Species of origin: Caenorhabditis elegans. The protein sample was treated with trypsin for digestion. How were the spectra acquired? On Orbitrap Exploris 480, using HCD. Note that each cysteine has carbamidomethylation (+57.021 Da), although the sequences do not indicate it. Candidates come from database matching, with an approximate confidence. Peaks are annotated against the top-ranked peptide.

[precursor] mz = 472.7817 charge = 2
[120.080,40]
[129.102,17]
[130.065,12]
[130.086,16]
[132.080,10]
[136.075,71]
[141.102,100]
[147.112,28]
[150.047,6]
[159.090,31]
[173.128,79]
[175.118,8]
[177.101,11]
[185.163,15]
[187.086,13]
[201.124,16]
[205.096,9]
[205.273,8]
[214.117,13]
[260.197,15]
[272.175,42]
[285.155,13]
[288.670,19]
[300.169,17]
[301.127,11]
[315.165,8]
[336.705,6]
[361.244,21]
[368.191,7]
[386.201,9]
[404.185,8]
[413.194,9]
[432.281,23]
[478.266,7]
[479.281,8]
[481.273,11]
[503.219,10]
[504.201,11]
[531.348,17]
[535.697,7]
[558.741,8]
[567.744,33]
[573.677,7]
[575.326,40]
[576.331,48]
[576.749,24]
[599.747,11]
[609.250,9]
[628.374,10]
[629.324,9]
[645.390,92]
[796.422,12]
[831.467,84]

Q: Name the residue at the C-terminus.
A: K, that is, lysine.

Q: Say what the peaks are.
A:
147.112,y1 +K
260.197,y2 +L
361.244,y3 +T
432.281,y4 +A
531.348,y5 +V
645.390,y6 +N
831.467,y7 +W
300.169,b2 +IW
129.102,y1-H2O
130.086,y1-NH3
272.175,a2
285.155,internal NVA
386.201,internal NVAT
159.090,imm W

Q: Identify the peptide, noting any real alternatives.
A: IWNVATLK
Estimated confidence: almost certain, 99%

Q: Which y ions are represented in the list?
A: y1, y2, y3, y4, y5, y6 and y7.

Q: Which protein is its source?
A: Actin-interacting protein 1 (unc-78, Q11176), residues 265 to 272.